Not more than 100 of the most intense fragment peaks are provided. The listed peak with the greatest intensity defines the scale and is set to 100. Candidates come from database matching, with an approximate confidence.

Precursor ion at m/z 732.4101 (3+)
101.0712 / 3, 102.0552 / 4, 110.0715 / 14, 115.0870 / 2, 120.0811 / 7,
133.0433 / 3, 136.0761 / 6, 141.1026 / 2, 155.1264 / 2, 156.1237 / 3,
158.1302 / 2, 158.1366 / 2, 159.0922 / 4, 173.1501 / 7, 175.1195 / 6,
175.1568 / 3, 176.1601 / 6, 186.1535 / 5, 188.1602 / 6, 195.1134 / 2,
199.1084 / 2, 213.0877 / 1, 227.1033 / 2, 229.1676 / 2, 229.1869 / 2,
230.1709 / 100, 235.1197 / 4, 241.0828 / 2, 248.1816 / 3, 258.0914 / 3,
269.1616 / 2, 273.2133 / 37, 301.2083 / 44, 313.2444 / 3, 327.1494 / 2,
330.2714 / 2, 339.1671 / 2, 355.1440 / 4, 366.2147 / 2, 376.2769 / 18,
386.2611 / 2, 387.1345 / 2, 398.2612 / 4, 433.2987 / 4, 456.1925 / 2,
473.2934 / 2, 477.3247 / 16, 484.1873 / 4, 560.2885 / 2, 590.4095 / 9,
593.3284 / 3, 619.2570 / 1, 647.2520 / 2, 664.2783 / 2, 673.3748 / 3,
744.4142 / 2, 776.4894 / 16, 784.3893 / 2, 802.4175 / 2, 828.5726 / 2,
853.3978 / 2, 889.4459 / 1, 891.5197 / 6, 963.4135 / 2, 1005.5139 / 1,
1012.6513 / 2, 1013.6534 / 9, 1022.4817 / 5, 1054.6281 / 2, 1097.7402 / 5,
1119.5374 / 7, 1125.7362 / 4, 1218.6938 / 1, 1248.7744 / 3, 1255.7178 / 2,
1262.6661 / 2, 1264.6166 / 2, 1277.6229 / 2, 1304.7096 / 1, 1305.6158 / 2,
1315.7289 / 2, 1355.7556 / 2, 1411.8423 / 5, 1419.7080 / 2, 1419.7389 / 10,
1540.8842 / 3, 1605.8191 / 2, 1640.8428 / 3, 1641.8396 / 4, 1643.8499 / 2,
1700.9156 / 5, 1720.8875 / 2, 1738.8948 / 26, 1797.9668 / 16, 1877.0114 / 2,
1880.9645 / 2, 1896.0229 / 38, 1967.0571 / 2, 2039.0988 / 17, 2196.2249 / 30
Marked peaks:
* 376.2769 = y1 +K[+229.1629]
* 477.3247 = y2 +T
* 590.4095 = y3 +L
* 776.4894 = y4 +W
* 891.5197 = y5 +D
* 1248.7744 = y6 +K[+229.1629]
* 1411.8423 = y7 +Y
* 1540.8842 = y8 +E
* 1700.9156 = y9 +C[+57.0215]
* 1797.9668 = y10 +P
* 301.2083 = b1 +[+229.1629]-A
* 398.2612 = b2 +P
* 784.3893 = b5 +PC[+57.0215]E
* 1304.7096 = b7 +YK[+229.1629]
* 1419.7389 = b8 +D
* 1605.8191 = b9 +W
* 1877.0114 = y11-H2O
* 273.2133 = a1
* 355.1440 = int(PPC[+57.0215])
* 387.1345 = int(PC[+57.0215]E)
* 484.1873 = int(PPC[+57.0215]E)
* 647.2520 = int(PPC[+57.0215]EY)
* 1022.4817 = int(PC[+57.0215]EYK[+229.1629]D)
* 102.0552 = Imm-E
* 133.0433 = Imm-C(cam)
* 136.0761 = Imm-Y
* 159.0922 = Imm-W
* 230.1709 = cleaved tag
Candidates: {"[+229.1629]-APPC[+57.0215]EYK[+229.1629]DWLTK[+229.1629]": 0.99}
Formula: C93[13C]12H162N19[15N]3O26S; Precursor mass error: +0.9 ppm; Intensity explained: 52%; Neutral mass: 2194.208 Da; Residues the ladder does not order: none

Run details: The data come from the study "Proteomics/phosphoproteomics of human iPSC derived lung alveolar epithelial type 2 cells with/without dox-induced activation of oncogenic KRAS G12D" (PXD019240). Sample organism: Homo sapiens. Experimental condition: strain: iPSC line with NKX2-1 GFP and SFTPC tdTomato reporters; material: iPSC-derived alveolar epithelial type 2 cells; genotype: doxycycline-inducible KRAS G12D in AAVS1; extract: whole proteome; tmt mix: doxycycline vs vehicle. Protein cleavage by trypsin. The measurements were made on Q Exactive HF-X. The software merged each recognised isotope cluster into one peak at charge 1.